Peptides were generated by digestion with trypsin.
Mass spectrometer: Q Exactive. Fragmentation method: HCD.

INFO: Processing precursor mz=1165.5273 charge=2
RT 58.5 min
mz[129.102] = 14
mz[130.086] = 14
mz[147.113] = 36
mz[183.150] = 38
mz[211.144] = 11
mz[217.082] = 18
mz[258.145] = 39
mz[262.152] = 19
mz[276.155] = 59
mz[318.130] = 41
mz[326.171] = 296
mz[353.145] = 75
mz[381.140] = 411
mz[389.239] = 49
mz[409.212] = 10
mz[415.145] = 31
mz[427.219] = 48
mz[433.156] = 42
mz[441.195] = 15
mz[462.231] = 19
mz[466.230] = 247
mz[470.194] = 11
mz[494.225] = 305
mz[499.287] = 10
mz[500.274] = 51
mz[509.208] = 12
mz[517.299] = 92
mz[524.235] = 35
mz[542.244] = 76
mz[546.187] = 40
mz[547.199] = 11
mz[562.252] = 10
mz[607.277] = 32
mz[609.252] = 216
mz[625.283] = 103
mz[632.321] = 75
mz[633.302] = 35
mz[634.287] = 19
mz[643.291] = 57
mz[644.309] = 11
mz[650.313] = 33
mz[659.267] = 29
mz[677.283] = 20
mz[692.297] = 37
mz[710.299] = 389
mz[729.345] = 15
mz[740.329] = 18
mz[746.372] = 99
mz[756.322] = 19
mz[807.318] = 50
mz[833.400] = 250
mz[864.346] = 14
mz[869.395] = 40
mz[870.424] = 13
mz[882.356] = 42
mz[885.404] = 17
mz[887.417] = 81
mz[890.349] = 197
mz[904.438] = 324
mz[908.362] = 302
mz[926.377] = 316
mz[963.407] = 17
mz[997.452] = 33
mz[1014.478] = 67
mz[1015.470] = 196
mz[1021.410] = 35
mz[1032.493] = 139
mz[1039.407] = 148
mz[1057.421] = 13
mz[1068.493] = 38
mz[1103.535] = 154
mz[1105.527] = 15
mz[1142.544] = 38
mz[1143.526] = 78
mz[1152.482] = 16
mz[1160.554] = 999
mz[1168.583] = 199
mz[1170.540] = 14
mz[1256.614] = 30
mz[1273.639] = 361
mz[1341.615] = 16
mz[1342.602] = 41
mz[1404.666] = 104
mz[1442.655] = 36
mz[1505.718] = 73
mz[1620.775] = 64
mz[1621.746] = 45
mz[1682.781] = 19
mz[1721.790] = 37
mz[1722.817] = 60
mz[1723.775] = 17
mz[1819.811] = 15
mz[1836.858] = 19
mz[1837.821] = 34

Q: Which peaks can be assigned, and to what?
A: 147.11 -> y1, 276.16 -> y2, 389.24 -> y3, 517.30 -> y4, 632.32 -> y5, 746.37 -> y6, 833.40 -> y7, 904.44 -> y8, 1032.49 -> y9, 1103.54 -> y10, 1160.55 -> y11, 1273.64 -> y12, 1404.67 -> y13, 1505.72 -> y14, 1620.78 -> y15, 1721.79 -> y16, 381.14 -> b4, 494.23 -> b5, 609.25 -> b6, 710.30 -> b7, 926.38 -> b9, 1057.42 -> b10, 129.10 -> y1-H2O, 130.09 -> y1-NH3, 258.15 -> y2-H2O, 499.29 -> y4-H2O, 500.27 -> y4-NH3, 729.35 -> y6-NH3, 887.42 -> y8-NH3, 1014.48 -> y9-H2O, 1015.47 -> y9-NH3, 1142.54 -> y11-H2O, 1143.53 -> y11-NH3, 1256.61 -> y12-NH3, 1819.81 -> y17-NH3, 692.30 -> b7-H2O, 807.32 -> b8-H2O, 908.36 -> b9-H2O, 1039.41 -> b10-H2O, 1152.48 -> b11-H2O, 353.15 -> a4, 466.23 -> a5, 183.15 -> int(PL-CO), 211.14 -> int(PL), 217.08 -> int(DT), 318.13 -> int(TDT), 326.17 -> int(DPL), 427.22 -> int(PLDT), 433.16 -> int(DTDT), 441.20 -> int(DPLD), 542.24 -> int(PLDTD), 643.29 -> int(PLDTDT)

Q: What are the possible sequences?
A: [-17.0265]-QGDPLDTDTMIGAQASNDQLEK, probability 99%

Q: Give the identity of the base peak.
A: m/z 1160.554 corresponds to y11, i.e. the last 11 residues (GAQASNDQLEK), charge 1+.

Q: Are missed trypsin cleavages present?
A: No missed sites.